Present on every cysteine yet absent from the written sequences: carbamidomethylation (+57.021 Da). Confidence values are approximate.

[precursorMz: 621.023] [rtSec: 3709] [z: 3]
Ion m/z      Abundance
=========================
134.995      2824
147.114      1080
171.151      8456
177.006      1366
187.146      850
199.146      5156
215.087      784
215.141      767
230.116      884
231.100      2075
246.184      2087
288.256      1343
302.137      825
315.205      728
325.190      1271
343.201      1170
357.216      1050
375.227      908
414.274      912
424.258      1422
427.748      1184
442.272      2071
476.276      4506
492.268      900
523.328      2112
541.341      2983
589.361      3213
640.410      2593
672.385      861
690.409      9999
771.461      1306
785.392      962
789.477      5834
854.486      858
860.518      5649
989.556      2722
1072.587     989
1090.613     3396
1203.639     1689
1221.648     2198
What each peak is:
* 147.11 = y1
* 246.18 = y2
* 375.23 = y3
* 476.28 = y4
* 589.36 = y5
* 690.41 = y6
* 789.48 = y7
* 860.52 = y8
* 989.56 = y9
* 1090.61 = y10
* 1221.65 = y11
* 199.15 = b2
* 541.34 = b6
* 640.41 = b7
* 1072.59 = b11
* 357.22 = y3-H2O
* 771.46 = y7-H2O
* 1203.64 = y11-H2O
* 523.33 = b6-H2O
* 854.49 = b9-H2O
* 171.15 = a2
* 187.15 = int(TL-CO)
* 215.14 = int(TL)
* 230.12 = int(AGT)
* 231.10 = int(TE)
* 302.14 = int(TEA)
* 343.20 = int(AGTL)
Peptide: VVAGTLVMTEAVTLTEVK (confidence 99%)
Modified residues: none
Elemental formula: C82H145N19O27S
Calculated monoisotopic mass: 1860.0278 Da
Cleavages seen: 13 of 17
From protein: Armadillo repeat-containing X-linked protein 4 (ARMCX4, Q5H9R4)
Protein positions: 119-136
Species: Homo sapiens
Measured neutral mass: 1860.047 Da

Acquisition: Source species: Homo sapiens. Proteins were subjected to digestion with trypsin. MS2 fragmentation method: HCD.